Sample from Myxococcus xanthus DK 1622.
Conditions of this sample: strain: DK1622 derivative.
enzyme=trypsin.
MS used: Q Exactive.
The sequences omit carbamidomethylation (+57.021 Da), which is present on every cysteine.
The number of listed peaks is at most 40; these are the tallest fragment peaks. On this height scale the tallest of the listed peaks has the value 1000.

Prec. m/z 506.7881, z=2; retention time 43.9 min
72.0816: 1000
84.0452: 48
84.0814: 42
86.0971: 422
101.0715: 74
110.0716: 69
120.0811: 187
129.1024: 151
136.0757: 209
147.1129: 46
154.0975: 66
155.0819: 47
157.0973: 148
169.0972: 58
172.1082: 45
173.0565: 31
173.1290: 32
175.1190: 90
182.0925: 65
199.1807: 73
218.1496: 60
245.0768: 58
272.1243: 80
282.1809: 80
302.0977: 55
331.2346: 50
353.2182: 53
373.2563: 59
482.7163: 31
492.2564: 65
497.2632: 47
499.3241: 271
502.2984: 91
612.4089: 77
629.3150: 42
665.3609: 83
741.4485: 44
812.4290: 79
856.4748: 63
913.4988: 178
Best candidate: VGDELPALAK
Chance of being right: 0.99
Mods: none
Chemical formula: C45H77N11O15
Monoisotopic mass: 1011.5601 Da
Matched intensity: 67%
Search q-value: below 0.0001
From protein: MaoC domain protein (MXAN_4672, Q1D3D5)
Location: 14-23
Taxon: Myxococcus xanthus
Observed mass: 1011.562 Da
Residues the ladder does not order: P6-A7
Peak annotations: 72.0816 [imm(V)], 84.0452 [imm(E-H2O)], 84.0814 [imm(K-NH3)], 86.0971 [imm(L/I)], 129.1024 [a2+], 147.1129 [y1+], 157.0973 [b2+], 169.0972 [internal-PA], 173.0565 [internal-GD], 218.1496 [y2+], 245.0768 [internal-DE], 272.1243 [b3+], 282.1809 [internal-LPA], 302.0977 [internal-GDE], 331.2346 [y3+], 353.2182 [internal-PALA], 499.3241 [y5+], 612.4089 [y6+], 741.4485 [y7+], 856.4748 [y8+], 913.4988 [y9+]